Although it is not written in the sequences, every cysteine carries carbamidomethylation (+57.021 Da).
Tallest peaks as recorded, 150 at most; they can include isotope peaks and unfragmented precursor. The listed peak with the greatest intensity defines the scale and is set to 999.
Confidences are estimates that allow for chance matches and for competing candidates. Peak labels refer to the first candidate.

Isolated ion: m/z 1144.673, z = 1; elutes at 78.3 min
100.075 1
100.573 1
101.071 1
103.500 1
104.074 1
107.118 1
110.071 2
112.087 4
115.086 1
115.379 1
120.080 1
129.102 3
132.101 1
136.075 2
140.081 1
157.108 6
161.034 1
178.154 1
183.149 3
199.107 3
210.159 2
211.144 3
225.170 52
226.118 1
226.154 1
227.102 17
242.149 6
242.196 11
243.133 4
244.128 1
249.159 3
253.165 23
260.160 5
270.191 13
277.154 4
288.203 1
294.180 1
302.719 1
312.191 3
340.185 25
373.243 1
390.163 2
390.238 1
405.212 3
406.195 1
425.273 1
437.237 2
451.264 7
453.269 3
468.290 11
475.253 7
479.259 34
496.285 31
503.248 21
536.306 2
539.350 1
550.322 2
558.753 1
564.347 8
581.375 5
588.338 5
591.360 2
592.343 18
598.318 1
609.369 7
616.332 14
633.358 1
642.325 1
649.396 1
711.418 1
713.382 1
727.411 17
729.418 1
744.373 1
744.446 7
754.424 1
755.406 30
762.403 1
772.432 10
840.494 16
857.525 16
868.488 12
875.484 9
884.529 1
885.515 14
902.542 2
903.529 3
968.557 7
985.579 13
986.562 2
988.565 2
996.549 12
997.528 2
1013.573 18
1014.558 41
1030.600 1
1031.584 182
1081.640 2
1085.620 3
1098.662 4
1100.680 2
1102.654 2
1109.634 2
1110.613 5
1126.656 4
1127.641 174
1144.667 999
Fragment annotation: -
Putative peptide: not identified

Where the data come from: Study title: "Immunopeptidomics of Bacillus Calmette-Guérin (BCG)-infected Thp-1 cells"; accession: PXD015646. Keep in mind that nobody digested this sample with a protease before measuring it. Analysis was carried out on Orbitrap Fusion Lumos.